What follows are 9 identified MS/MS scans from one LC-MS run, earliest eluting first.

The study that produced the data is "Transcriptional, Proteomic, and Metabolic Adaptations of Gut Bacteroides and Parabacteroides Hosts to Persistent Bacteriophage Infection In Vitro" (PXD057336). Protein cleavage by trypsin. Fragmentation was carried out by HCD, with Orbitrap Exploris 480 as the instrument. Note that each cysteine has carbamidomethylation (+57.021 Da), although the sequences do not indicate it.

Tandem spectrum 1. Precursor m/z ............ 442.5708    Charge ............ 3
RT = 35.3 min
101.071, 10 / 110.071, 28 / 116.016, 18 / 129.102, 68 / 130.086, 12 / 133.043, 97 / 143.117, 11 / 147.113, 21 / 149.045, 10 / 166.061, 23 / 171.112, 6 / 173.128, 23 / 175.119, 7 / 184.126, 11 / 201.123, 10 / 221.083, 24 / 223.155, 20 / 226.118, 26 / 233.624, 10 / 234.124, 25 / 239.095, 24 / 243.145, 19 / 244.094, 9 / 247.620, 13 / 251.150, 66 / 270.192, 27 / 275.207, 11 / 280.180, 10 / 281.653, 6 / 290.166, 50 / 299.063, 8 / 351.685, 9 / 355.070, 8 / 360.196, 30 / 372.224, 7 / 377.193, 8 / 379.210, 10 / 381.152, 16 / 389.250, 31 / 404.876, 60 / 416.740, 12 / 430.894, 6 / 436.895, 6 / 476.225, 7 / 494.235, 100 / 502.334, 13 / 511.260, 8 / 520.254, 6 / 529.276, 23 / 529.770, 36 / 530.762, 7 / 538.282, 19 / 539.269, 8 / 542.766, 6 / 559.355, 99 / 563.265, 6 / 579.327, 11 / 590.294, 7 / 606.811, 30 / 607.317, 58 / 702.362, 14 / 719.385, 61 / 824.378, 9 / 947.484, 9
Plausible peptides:
1. LHQDICGINKK, 0.99
Modifications: only the fixed ones
Observed mass: 1324.691 Da
Peak annotations:
101.071, 10 immonium Q / 110.071, 28 immonium H / 116.016, 18 ? / 129.102, 68 y1-18 / 130.086, 12 y1-17 / 133.043, 97 immonium C(cam) / 143.117, 11 internal GI-28 / 147.113, 21 y1 / 149.045, 10 ? / 166.061, 23 ? / 171.112, 6 internal GI / 173.128, 23 ? / 175.119, 7 ? / 184.126, 11 ? / 201.123, 10 ? / 221.083, 24 ? / 223.155, 20 a2 / 226.118, 26 ? / 233.624, 10 ? / 234.124, 25 ? / 239.095, 24 ? / 243.145, 19 internal NK / 244.094, 9 internal QD / 247.620, 13 b4(2+) / 251.150, 66 b2 / 270.192, 27 ? / 275.207, 11 y2 / 280.180, 10 y5(2+) / 281.653, 6 ? / 290.166, 50 ? / 299.063, 8 ? / 351.685, 9 y6-17(2+) / 355.070, 8 ? / 360.196, 30 y6(2+) / 372.224, 7 y3-17 / 377.193, 8 ? / 379.210, 10 b3 / 381.152, 16 internal HQD / 389.250, 31 y3 / 404.876, 60 y10(3+) / 416.740, 12 y7(2+) / 430.894, 6 ? / 436.895, 6 p-17(3+) / 476.225, 7 b4-18 / 494.235, 100 b4 / 502.334, 13 y4 / 511.260, 8 ? / 520.254, 6 ? / 529.276, 23 y9-18(2+) / 529.770, 36 y9-17(2+) / 530.762, 7 ? / 538.282, 19 y9(2+) / 539.269, 8 ? / 542.766, 6 ? / 559.355, 99 y5 / 563.265, 6 ? / 579.327, 11 a5 / 590.294, 7 b10(2+) / 606.811, 30 y10(2+) / 607.317, 58 b5 / 702.362, 14 y6-17 / 719.385, 61 y6 / 824.378, 9 b7 / 947.484, 9 ?

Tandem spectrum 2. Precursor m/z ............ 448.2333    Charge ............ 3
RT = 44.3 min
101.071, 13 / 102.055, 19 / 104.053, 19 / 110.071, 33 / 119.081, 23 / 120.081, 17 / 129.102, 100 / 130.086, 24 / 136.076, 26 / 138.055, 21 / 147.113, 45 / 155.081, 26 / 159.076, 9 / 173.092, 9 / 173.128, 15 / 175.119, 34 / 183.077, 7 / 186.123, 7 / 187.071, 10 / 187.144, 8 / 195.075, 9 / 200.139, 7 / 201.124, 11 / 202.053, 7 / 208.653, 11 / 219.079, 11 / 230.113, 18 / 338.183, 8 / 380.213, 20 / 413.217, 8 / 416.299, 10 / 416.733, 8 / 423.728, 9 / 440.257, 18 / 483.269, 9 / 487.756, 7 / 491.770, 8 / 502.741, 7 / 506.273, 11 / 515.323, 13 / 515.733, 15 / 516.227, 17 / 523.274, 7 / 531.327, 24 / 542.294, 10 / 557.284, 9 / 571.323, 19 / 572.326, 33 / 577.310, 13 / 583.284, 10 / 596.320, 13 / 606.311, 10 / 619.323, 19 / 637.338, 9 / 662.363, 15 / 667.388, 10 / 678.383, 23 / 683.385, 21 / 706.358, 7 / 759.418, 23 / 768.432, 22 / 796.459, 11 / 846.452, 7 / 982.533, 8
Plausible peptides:
1. TQMGEISIHAQK, 0.90
Modifications: none
Observed mass: 1341.678 Da
Peak annotations:
101.071, 13 immonium Q / 102.055, 19 immonium E / 104.053, 19 immonium M / 110.071, 33 immonium H / 119.081, 23 ? / 120.081, 17 ? / 129.102, 100 y1-18 / 130.086, 24 y1-17 / 136.076, 26 ? / 138.055, 21 ? / 147.113, 45 y1 / 155.081, 26 ? / 159.076, 9 ? / 173.092, 9 ? / 173.128, 15 ? / 175.119, 34 ? / 183.077, 7 ? / 186.123, 7 ? / 187.071, 10 ? / 187.144, 8 ? / 195.075, 9 ? / 200.139, 7 ? / 201.124, 11 ? / 202.053, 7 ? / 208.653, 11 ? / 219.079, 11 ? / 230.113, 18 b2 / 338.183, 8 ? / 380.213, 20 ? / 413.217, 8 ? / 416.299, 10 ? / 416.733, 8 ? / 423.728, 9 ? / 440.257, 18 ? / 483.269, 9 y4 / 487.756, 7 ? / 491.770, 8 y9(2+) / 502.741, 7 ? / 506.273, 11 ? / 515.323, 13 ? / 515.733, 15 ? / 516.227, 17 ? / 523.274, 7 ? / 531.327, 24 ? / 542.294, 10 ? / 557.284, 9 y10(2+) / 571.323, 19 ? / 572.326, 33 ? / 577.310, 13 ? / 583.284, 10 ? / 596.320, 13 ? / 606.311, 10 ? / 619.323, 19 ? / 637.338, 9 ? / 662.363, 15 ? / 667.388, 10 ? / 678.383, 23 ? / 683.385, 21 y6 / 706.358, 7 ? / 759.418, 23 ? / 768.432, 22 ? / 796.459, 11 y7 / 846.452, 7 ? / 982.533, 8 y9

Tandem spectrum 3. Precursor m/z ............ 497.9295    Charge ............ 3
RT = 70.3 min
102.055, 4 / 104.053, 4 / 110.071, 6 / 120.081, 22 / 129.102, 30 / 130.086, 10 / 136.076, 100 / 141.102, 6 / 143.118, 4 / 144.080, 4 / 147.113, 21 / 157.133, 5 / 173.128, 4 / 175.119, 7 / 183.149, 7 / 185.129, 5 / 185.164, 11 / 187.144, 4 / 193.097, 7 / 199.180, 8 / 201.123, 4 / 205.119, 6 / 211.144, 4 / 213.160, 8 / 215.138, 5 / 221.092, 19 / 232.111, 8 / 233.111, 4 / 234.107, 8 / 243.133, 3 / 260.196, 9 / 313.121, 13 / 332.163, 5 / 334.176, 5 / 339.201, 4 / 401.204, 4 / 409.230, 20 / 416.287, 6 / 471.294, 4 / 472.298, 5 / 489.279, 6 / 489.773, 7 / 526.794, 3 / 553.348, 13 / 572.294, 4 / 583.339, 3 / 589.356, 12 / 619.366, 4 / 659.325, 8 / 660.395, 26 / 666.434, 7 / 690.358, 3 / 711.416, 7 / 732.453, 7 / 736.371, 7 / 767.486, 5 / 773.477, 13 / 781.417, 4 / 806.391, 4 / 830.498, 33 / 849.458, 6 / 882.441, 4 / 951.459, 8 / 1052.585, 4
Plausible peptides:
1. LPIQYAFSYPHR, 0.99
Modifications: none
Observed mass: 1490.767 Da
Peak annotations:
102.055, 4 ? / 104.053, 4 ? / 110.071, 6 immonium H / 120.081, 22 immonium F / 129.102, 30 ? / 130.086, 10 ? / 136.076, 100 immonium Y / 141.102, 6 ? / 143.118, 4 ? / 144.080, 4 ? / 147.113, 21 ? / 157.133, 5 ? / 173.128, 4 ? / 175.119, 7 y1 / 183.149, 7 a2 / 185.129, 5 ? / 185.164, 11 ? / 187.144, 4 ? / 193.097, 7 ? / 199.180, 8 ? / 201.123, 4 ? / 205.119, 6 y3(2+) / 211.144, 4 b2 / 213.160, 8 ? / 215.138, 5 ? / 221.092, 19 ? / 232.111, 8 ? / 233.111, 4 ? / 234.107, 8 ? / 243.133, 3 ? / 260.196, 9 ? / 313.121, 13 ? / 332.163, 5 ? / 334.176, 5 ? / 339.201, 4 internal PIQ / 401.204, 4 ? / 409.230, 20 y3 / 416.287, 6 ? / 471.294, 4 ? / 472.298, 5 ? / 489.279, 6 ? / 489.773, 7 ? / 526.794, 3 ? / 553.348, 13 ? / 572.294, 4 y4 / 583.339, 3 ? / 589.356, 12 ? / 619.366, 4 ? / 659.325, 8 y5 / 660.395, 26 ? / 666.434, 7 ? / 690.358, 3 ? / 711.416, 7 ? / 732.453, 7 ? / 736.371, 7 ? / 767.486, 5 ? / 773.477, 13 ? / 781.417, 4 ? / 806.391, 4 y6 / 830.498, 33 ? / 849.458, 6 ? / 882.441, 4 ? / 951.459, 8 ? / 1052.585, 4 ?

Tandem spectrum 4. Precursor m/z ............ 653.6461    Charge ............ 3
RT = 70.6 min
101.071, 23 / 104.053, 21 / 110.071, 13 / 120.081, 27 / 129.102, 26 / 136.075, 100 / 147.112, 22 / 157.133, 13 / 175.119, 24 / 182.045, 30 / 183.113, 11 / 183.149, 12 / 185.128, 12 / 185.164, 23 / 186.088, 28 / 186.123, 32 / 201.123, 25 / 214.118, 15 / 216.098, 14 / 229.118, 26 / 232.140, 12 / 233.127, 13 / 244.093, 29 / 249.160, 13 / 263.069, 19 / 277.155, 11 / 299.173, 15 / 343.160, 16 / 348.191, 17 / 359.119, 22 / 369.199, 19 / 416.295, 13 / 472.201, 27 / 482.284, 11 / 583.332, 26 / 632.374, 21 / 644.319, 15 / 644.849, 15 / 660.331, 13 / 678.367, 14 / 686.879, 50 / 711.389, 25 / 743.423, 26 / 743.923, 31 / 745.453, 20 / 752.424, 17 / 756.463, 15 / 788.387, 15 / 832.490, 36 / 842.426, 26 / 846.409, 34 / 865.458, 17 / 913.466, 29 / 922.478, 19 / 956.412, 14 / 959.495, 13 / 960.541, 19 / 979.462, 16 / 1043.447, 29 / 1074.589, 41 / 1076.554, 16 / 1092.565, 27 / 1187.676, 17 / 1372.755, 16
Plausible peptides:
1. LPYYMNTYAMQTIHGR, 0.98
Modifications: none
Observed mass: 1957.916 Da
Peak annotations:
101.071, 23 immonium Q / 104.053, 21 immonium M / 110.071, 13 immonium H / 120.081, 27 ? / 129.102, 26 ? / 136.075, 100 immonium Y / 147.112, 22 ? / 157.133, 13 ? / 175.119, 24 y1 / 182.045, 30 ? / 183.113, 11 ? / 183.149, 12 a2 / 185.128, 12 ? / 185.164, 23 ? / 186.088, 28 ? / 186.123, 32 ? / 201.123, 25 ? / 214.118, 15 ? / 216.098, 14 ? / 229.118, 26 ? / 232.140, 12 y2 / 233.127, 13 ? / 244.093, 29 ? / 249.160, 13 ? / 263.069, 19 ? / 277.155, 11 ? / 299.173, 15 ? / 343.160, 16 ? / 348.191, 17 ? / 359.119, 22 ? / 369.199, 19 y3 / 416.295, 13 ? / 472.201, 27 ? / 482.284, 11 y4 / 583.332, 26 y5 / 632.374, 21 ? / 644.319, 15 ? / 644.849, 15 ? / 660.331, 13 ? / 678.367, 14 ? / 686.879, 50 ? / 711.389, 25 y6 / 743.423, 26 ? / 743.923, 31 ? / 745.453, 20 ? / 752.424, 17 ? / 756.463, 15 ? / 788.387, 15 ? / 832.490, 36 ? / 842.426, 26 y7 / 846.409, 34 ? / 865.458, 17 ? / 913.466, 29 y8 / 922.478, 19 ? / 956.412, 14 ? / 959.495, 13 ? / 960.541, 19 ? / 979.462, 16 ? / 1043.447, 29 ? / 1074.589, 41 ? / 1076.554, 16 ? / 1092.565, 27 ? / 1187.676, 17 ? / 1372.755, 16 ?
Probable second peptide in the scan: LAYLWDAQQAK/2 at m/z 653.84, with 147.112: y1 | 185.128: b2 | 348.191: b3 | 660.331: y6 | 846.409: y7 | 959.495: y8

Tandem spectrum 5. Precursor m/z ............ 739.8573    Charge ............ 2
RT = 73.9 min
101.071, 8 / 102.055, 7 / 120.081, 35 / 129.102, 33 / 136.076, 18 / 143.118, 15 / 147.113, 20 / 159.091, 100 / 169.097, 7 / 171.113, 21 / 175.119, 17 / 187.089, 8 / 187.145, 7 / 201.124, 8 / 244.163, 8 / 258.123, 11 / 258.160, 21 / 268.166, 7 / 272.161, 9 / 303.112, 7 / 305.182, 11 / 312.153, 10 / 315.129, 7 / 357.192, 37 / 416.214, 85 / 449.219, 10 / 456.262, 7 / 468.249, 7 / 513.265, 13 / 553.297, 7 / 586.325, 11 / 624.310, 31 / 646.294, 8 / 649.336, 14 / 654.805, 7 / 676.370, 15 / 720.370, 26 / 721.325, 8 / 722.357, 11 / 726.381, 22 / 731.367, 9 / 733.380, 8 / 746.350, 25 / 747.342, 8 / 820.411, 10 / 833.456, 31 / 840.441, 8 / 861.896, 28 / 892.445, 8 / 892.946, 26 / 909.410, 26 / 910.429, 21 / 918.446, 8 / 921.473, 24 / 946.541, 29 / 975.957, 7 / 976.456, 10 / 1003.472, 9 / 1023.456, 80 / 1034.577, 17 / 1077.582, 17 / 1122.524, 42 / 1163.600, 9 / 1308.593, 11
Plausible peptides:
1. VAWVNYCGLPGDK, 0.99
Modifications: only the fixed ones
Observed mass: 1477.700 Da
Peak annotations:
101.071, 8 ? / 102.055, 7 ? / 120.081, 35 ? / 129.102, 33 y1-18 / 136.076, 18 immonium Y / 143.118, 15 a2 / 147.113, 20 y1 / 159.091, 100 immonium W / 169.097, 7 ? / 171.113, 21 b2 / 175.119, 17 ? / 187.089, 8 ? / 187.145, 7 ? / 201.124, 8 ? / 244.163, 8 ? / 258.123, 11 internal AW / 258.160, 21 ? / 268.166, 7 internal GLP / 272.161, 9 ? / 303.112, 7 ? / 305.182, 11 ? / 312.153, 10 ? / 315.129, 7 ? / 357.192, 37 b3 / 416.214, 85 y4 / 449.219, 10 ? / 456.262, 7 b4 / 468.249, 7 ? / 513.265, 13 ? / 553.297, 7 ? / 586.325, 11 y6 / 624.310, 31 ? / 646.294, 8 y11-17(2+) / 649.336, 14 ? / 654.805, 7 y11(2+) / 676.370, 15 ? / 720.370, 26 ? / 721.325, 8 ? / 722.357, 11 ? / 726.381, 22 ? / 731.367, 9 ? / 733.380, 8 ? / 746.350, 25 y7 / 747.342, 8 ? / 820.411, 10 ? / 833.456, 31 ? / 840.441, 8 ? / 861.896, 28 ? / 892.445, 8 ? / 892.946, 26 ? / 909.410, 26 y8 / 910.429, 21 ? / 918.446, 8 ? / 921.473, 24 ? / 946.541, 29 ? / 975.957, 7 ? / 976.456, 10 ? / 1003.472, 9 ? / 1023.456, 80 y9 / 1034.577, 17 ? / 1077.582, 17 ? / 1122.524, 42 y10 / 1163.600, 9 ? / 1308.593, 11 y11

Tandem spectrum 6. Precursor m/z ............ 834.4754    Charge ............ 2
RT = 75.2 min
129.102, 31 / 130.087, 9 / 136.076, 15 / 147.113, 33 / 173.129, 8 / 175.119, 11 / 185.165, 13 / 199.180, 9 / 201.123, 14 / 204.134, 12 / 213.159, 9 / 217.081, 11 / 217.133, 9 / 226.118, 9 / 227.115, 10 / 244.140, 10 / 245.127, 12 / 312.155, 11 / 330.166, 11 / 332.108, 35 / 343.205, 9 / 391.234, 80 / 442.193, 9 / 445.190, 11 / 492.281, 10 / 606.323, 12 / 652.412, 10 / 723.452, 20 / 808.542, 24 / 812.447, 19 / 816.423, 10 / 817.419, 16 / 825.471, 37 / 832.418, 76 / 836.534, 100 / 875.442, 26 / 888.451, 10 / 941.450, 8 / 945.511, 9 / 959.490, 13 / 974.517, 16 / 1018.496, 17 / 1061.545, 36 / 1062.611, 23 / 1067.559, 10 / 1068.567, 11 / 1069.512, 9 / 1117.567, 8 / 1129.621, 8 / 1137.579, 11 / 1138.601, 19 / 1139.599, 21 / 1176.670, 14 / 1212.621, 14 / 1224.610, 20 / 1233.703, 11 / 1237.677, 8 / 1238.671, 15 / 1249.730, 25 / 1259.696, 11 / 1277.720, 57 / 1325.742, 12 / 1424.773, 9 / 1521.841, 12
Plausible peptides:
1. SRVPVLAIPENTPFK, 0.99
Modifications: none
Observed mass: 1666.936 Da
Peak annotations:
129.102, 31 y1-18 / 130.087, 9 y1-17 / 136.076, 15 ? / 147.113, 33 y1 / 173.129, 8 ? / 175.119, 11 ? / 185.165, 13 internal VL-28 / 199.180, 9 ? / 201.123, 14 ? / 204.134, 12 ? / 213.159, 9 internal VL / 217.081, 11 ? / 217.133, 9 internal PF-28 / 226.118, 9 ? / 227.115, 10 b2-17 / 244.140, 10 b2 / 245.127, 12 internal PF / 312.155, 11 ? / 330.166, 11 ? / 332.108, 35 ? / 343.205, 9 b3 / 391.234, 80 y3 / 442.193, 9 internal PENT / 445.190, 11 ? / 492.281, 10 y4 / 606.323, 12 y5 / 652.412, 10 b6 / 723.452, 20 b7 / 808.542, 24 a8 / 812.447, 19 ? / 816.423, 10 ? / 817.419, 16 ? / 825.471, 37 p-18(2+) / 832.418, 76 y7 / 836.534, 100 b8 / 875.442, 26 ? / 888.451, 10 ? / 941.450, 8 ? / 945.511, 9 ? / 959.490, 13 ? / 974.517, 16 ? / 1018.496, 17 ? / 1061.545, 36 ? / 1062.611, 23 ? / 1067.559, 10 ? / 1068.567, 11 ? / 1069.512, 9 ? / 1117.567, 8 ? / 1129.621, 8 y10 / 1137.579, 11 ? / 1138.601, 19 ? / 1139.599, 21 ? / 1176.670, 14 b11 / 1212.621, 14 ? / 1224.610, 20 ? / 1233.703, 11 ? / 1237.677, 8 ? / 1238.671, 15 ? / 1249.730, 25 a12 / 1259.696, 11 b12-18 / 1277.720, 57 b12 / 1325.742, 12 y12 / 1424.773, 9 ? / 1521.841, 12 b14

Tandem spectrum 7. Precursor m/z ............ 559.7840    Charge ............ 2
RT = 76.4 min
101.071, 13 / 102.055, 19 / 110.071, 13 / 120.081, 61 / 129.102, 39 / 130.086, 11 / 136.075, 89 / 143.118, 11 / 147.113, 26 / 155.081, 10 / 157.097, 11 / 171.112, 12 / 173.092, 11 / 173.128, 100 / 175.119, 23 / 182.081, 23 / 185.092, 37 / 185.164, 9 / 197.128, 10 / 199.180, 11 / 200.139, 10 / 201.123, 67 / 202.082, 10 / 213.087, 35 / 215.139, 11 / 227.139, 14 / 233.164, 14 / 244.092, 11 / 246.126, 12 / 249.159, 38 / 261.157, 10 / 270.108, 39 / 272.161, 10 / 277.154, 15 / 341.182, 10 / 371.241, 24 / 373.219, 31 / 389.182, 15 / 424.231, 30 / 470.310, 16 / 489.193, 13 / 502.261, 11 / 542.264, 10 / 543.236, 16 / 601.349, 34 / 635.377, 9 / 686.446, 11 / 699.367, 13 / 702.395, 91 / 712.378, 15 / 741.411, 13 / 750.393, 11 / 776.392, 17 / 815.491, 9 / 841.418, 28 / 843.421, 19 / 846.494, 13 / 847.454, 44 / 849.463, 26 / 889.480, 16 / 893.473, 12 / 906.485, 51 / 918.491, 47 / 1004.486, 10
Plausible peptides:
1. DPGFTMVPVR, 0.99
Modifications: none
Observed mass: 1117.553 Da
Peak annotations:
101.071, 13 ? / 102.055, 19 ? / 110.071, 13 ? / 120.081, 61 immonium F / 129.102, 39 ? / 130.086, 11 ? / 136.075, 89 ? / 143.118, 11 ? / 147.113, 26 ? / 155.081, 10 ? / 157.097, 11 ? / 171.112, 12 ? / 173.092, 11 ? / 173.128, 100 ? / 175.119, 23 y1 / 182.081, 23 ? / 185.092, 37 a2 / 185.164, 9 ? / 197.128, 10 ? / 199.180, 11 ? / 200.139, 10 ? / 201.123, 67 ? / 202.082, 10 ? / 213.087, 35 b2 / 215.139, 11 ? / 227.139, 14 ? / 233.164, 14 ? / 244.092, 11 ? / 246.126, 12 ? / 249.159, 38 ? / 261.157, 10 ? / 270.108, 39 b3 / 272.161, 10 ? / 277.154, 15 ? / 341.182, 10 ? / 371.241, 24 y3 / 373.219, 31 ? / 389.182, 15 ? / 424.231, 30 ? / 470.310, 16 y4 / 489.193, 13 ? / 502.261, 11 ? / 542.264, 10 ? / 543.236, 16 ? / 601.349, 34 y5 / 635.377, 9 ? / 686.446, 11 ? / 699.367, 13 ? / 702.395, 91 y6 / 712.378, 15 ? / 741.411, 13 ? / 750.393, 11 ? / 776.392, 17 ? / 815.491, 9 ? / 841.418, 28 ? / 843.421, 19 ? / 846.494, 13 ? / 847.454, 44 ? / 849.463, 26 y7 / 889.480, 16 ? / 893.473, 12 ? / 906.485, 51 y8 / 918.491, 47 ? / 1004.486, 10 ?

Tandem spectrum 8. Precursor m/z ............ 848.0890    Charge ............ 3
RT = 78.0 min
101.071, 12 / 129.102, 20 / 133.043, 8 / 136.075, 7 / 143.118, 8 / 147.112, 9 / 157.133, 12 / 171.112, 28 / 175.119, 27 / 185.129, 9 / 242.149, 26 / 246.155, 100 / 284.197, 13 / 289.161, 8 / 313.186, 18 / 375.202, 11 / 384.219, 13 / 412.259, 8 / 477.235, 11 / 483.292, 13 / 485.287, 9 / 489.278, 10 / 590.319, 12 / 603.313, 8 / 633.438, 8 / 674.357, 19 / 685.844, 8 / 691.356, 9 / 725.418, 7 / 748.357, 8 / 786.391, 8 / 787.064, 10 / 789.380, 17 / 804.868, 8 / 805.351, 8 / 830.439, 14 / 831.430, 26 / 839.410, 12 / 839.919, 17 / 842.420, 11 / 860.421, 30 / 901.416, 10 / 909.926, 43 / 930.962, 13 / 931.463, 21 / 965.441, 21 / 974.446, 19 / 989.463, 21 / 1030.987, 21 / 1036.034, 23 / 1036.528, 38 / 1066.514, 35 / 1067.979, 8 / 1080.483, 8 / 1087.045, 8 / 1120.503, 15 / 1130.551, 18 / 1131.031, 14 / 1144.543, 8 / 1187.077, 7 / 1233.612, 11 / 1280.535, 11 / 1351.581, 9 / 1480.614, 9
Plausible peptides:
1. VALQAIEPIKQACMEADNASLNR, 0.90
Modifications: only the fixed ones
Observed mass: 2541.245 Da
Peak annotations:
101.071, 12 immonium Q / 129.102, 20 ? / 133.043, 8 immonium C(cam) / 136.075, 7 ? / 143.118, 8 a2 / 147.112, 9 ? / 157.133, 12 ? / 171.112, 28 b2 / 175.119, 27 y1 / 185.129, 9 ? / 242.149, 26 ? / 246.155, 100 ? / 284.197, 13 b3 / 289.161, 8 y2 / 313.186, 18 internal ALQ / 375.202, 11 ? / 384.219, 13 ? / 412.259, 8 b4 / 477.235, 11 ? / 483.292, 13 b5 / 485.287, 9 ? / 489.278, 10 y4 / 590.319, 12 ? / 603.313, 8 ? / 633.438, 8 ? / 674.357, 19 y6 / 685.844, 8 ? / 691.356, 9 ? / 725.418, 7 b7 / 748.357, 8 ? / 786.391, 8 ? / 787.064, 10 ? / 789.380, 17 y7 / 804.868, 8 ? / 805.351, 8 ? / 830.439, 14 ? / 831.430, 26 ? / 839.410, 12 ? / 839.919, 17 ? / 842.420, 11 p-17(3+) / 860.421, 30 y8 / 901.416, 10 ? / 909.926, 43 ? / 930.962, 13 ? / 931.463, 21 ? / 965.441, 21 y17-17(2+) / 974.446, 19 ? / 989.463, 21 y9 / 1030.987, 21 ? / 1036.034, 23 ? / 1036.528, 38 ? / 1066.514, 35 ? / 1067.979, 8 ? / 1080.483, 8 ? / 1087.045, 8 ? / 1120.503, 15 y10 / 1130.551, 18 ? / 1131.031, 14 ? / 1144.543, 8 ? / 1187.077, 7 ? / 1233.612, 11 ? / 1280.535, 11 y11 / 1351.581, 9 y12 / 1480.614, 9 ?

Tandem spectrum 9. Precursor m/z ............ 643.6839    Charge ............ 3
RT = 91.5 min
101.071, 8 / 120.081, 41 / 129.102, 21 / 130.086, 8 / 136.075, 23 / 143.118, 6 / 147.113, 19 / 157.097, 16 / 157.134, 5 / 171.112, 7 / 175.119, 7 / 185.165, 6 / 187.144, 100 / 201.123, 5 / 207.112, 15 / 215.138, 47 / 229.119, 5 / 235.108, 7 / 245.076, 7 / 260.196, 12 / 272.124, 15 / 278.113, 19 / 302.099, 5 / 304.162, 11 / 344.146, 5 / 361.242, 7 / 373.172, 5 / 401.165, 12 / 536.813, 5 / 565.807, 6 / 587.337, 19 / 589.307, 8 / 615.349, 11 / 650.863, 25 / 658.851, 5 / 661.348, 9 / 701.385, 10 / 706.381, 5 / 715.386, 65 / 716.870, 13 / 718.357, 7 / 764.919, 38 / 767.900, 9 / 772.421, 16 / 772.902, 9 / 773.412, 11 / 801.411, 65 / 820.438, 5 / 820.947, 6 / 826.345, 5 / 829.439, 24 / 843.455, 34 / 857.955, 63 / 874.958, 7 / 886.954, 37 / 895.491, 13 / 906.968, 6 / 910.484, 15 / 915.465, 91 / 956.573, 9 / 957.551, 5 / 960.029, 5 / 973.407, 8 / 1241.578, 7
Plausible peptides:
1. TLIGIDEDDRMPVLTLK, 0.99
Modifications: none
Observed mass: 1928.030 Da
Peak annotations:
101.071, 8 ? / 120.081, 41 ? / 129.102, 21 y1-18 / 130.086, 8 y1-17 / 136.075, 23 ? / 143.118, 6 ? / 147.113, 19 y1 / 157.097, 16 ? / 157.134, 5 ? / 171.112, 7 ? / 175.119, 7 ? / 185.165, 6 ? / 187.144, 100 a2 / 201.123, 5 ? / 207.112, 15 ? / 215.138, 47 b2 / 229.119, 5 ? / 235.108, 7 ? / 245.076, 7 ? / 260.196, 12 y2 / 272.124, 15 ? / 278.113, 19 ? / 302.099, 5 ? / 304.162, 11 ? / 344.146, 5 ? / 361.242, 7 y3 / 373.172, 5 ? / 401.165, 12 ? / 536.813, 5 y9(2+) / 565.807, 6 ? / 587.337, 19 ? / 589.307, 8 ? / 615.349, 11 ? / 650.863, 25 ? / 658.851, 5 y11(2+) / 661.348, 9 ? / 701.385, 10 ? / 706.381, 5 ? / 715.386, 65 ? / 716.870, 13 ? / 718.357, 7 ? / 764.919, 38 ? / 767.900, 9 ? / 772.421, 16 ? / 772.902, 9 y13(2+) / 773.412, 11 ? / 801.411, 65 y14(2+) / 820.438, 5 ? / 820.947, 6 ? / 826.345, 5 ? / 829.439, 24 ? / 843.455, 34 ? / 857.955, 63 y15(2+) / 874.958, 7 ? / 886.954, 37 ? / 895.491, 13 ? / 906.968, 6 ? / 910.484, 15 ? / 915.465, 91 ? / 956.573, 9 ? / 957.551, 5 ? / 960.029, 5 ? / 973.407, 8 ? / 1241.578, 7 b11-18
Probable second peptide in the scan: AYNDFSQFIAANPTLEK/3 at m/z 643.65, with 235.108: b2 | 587.337: y5 | 701.385: y6 | 772.421: y7 | 843.455: y8 | 973.407: b8